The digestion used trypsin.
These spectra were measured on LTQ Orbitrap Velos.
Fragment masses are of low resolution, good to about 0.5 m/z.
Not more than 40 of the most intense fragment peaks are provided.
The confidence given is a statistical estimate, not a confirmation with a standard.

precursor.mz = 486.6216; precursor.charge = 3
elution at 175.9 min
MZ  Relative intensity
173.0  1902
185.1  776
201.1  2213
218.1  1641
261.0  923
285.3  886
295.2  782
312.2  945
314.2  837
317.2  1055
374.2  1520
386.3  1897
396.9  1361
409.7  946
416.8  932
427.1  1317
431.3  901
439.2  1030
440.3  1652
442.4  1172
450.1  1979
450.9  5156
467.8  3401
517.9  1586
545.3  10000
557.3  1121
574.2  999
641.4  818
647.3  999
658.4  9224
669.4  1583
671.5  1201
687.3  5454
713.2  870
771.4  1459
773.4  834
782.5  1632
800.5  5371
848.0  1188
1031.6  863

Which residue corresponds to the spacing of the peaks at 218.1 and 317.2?
With a residue mass of 99.1, valine (V) matches the gap of 99.1.

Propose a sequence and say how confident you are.
TVIIMELINNVAK
How sure: near certain, 99%

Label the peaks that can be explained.
173.0 -> a2; 201.1 -> b2; 218.1 -> y2; 314.2 -> b3; 317.2 -> y3; 386.3 -> y7 2+; 427.1 -> b4; 431.3 -> y4; 450.9 -> y8 2+; 545.3 -> y5; 641.4 -> y6-NH3; 647.3 -> b12-H2O 2+; 658.4 -> y6; 669.4 -> b6-H2O; 687.3 -> b6; 771.4 -> y7; 782.5 -> b7-H2O; 800.5 -> b7; 1031.6 -> y9